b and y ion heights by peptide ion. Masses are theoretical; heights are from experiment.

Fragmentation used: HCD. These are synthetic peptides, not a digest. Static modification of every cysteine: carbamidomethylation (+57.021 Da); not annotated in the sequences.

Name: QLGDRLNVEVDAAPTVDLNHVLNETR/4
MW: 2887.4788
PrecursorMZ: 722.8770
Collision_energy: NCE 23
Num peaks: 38
175.12 3 y1
242.15 8 b2
276.17 6 y2
299.17 1 b3
399.22 2 b7^2
405.21 1 y3
414.20 1 b4
434.74 3 y7^2
448.75 3 b8^2
503.27 25 y13^3
513.27 13 b9^2
519.25 4 y4
526.95 2 y14^3
548.30 3 y9^2
562.81 6 b10^2
605.81 2 y10^2
620.32 13 b11^2
632.34 7 y5
655.35 6 y11^2
655.84 13 b12^2
691.36 7 b13^2
705.87 6 y12^2
731.40 4 y6
754.40 100 y13^2
789.92 19 y14^2
790.41 20 b15^2
797.43 4 b7
825.43 14 y15^2
864.11 2 y23^3
868.46 5 y7
882.95 22 y16^2
883.12 16 y24^3
896.49 2 b8
932.48 13 y17^2
982.51 3 y8
997.00 3 y18^2
1025.54 5 b9
1210.62 2 y10

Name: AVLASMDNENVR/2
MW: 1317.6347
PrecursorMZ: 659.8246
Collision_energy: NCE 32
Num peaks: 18
171.11 45 b2
175.12 8 y1
274.19 3 y2
284.20 42 b3
355.23 7 b4
388.23 7 y3
439.20 2 y7^2
442.27 2 b5
482.71 4 y8^2
517.27 5 y4
518.23 2 y9^2
574.77 3 y10^2
631.32 26 y5
746.34 38 y6
877.38 32 y7
964.42 100 y8
1035.45 71 y9
1148.54 30 y10

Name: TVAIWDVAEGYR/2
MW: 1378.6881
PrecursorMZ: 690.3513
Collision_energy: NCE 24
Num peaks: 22
175.12 3 y1
201.12 38 b2
272.16 57 b3
338.18 1 y2
385.24 20 b4
395.20 8 y3
498.23 9 y8^2
524.25 7 y4
554.77 3 y9^2
571.32 4 b5
590.29 3 y10^2
595.28 16 y5
639.83 1 y11^2
686.35 3 b6
694.35 13 y6
785.42 2 b7
809.38 35 y7
856.46 1 b8
985.50 1 b9
995.46 100 y8
1108.54 25 y9
1179.58 54 y10

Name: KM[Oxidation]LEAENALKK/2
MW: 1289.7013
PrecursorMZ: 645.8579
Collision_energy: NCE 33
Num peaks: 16
147.11 48 y1
275.21 62 y2
276.14 15 b2
416.70 10 b7^2
572.81 11 b10^2
573.37 23 y5
581.81 22 y10^2
589.30 12 b5
718.34 13 b6
773.45 24 y7
832.39 16 b7
902.49 38 y8
903.42 16 b8
1015.58 100 y9
1144.60 13 b10
1162.61 45 y10

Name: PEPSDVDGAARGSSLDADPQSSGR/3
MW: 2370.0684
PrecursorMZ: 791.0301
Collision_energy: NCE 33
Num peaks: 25
175.12 3 y1
227.10 41 b2
232.14 2 y2
316.16 7 y6^2
406.20 3 y4
526.21 3 b5
534.26 2 y5
631.32 100 y6
716.84 1 y14^2
740.31 1 b7
746.34 4 y7
752.36 2 y15^2
787.88 2 y16^2
816.39 40 y17^2
817.38 19 y8
870.89 3 b18^2
873.90 27 y18^2
923.44 20 y19^2
932.41 4 y9
980.95 16 y20^2
1024.47 30 y21^2
1072.99 97 y22^2
1132.52 2 y11
1137.52 4 y23^2
1276.58 2 y13

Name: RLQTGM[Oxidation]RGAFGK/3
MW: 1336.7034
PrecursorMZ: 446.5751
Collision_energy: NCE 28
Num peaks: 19
147.11 60 y1
199.63 1 b3^2
204.13 22 y2
270.19 3 b2
278.66 1 b5^2
318.18 2 y6^2
351.20 6 y3
398.25 5 b3
422.24 2 y4
430.23 6 b7^2
458.74 4 b8^2
479.26 7 y5
494.26 27 b9^2
499.30 2 b4
534.77 2 y10^2
556.32 8 b5
567.80 41 b10^2
591.31 3 y11^2
596.31 100 b11^2

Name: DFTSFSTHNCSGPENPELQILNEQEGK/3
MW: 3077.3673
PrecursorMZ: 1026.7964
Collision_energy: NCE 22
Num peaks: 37
147.11 3 y1
204.13 20 y2
263.10 15 b2
333.18 18 y3
364.15 11 b3
461.24 15 y4
529.78 6 y9^2
586.32 6 y10^2
590.28 18 y5
598.25 4 b5
699.37 83 y12^2
704.32 66 y6
756.39 22 y13^2
784.31 14 b14^2
817.41 100 y7
841.33 29 b15^2
869.44 14 y15^2
897.95 14 y16^2
930.49 60 y8
954.38 19 b17^2
1010.92 19 b18^2
1021.48 55 y18^2
1037.43 6 b9
1058.55 53 y9
1074.95 20 b19^2
1131.49 30 b20^2
1171.63 31 y10
1188.03 8 b21^2
1197.46 10 b10
1284.49 15 b11
1300.67 7 y11
1341.52 24 b12
1397.73 57 y12
1408.64 5 y25^2
1511.77 5 y13
1567.61 13 b14
1681.65 25 b15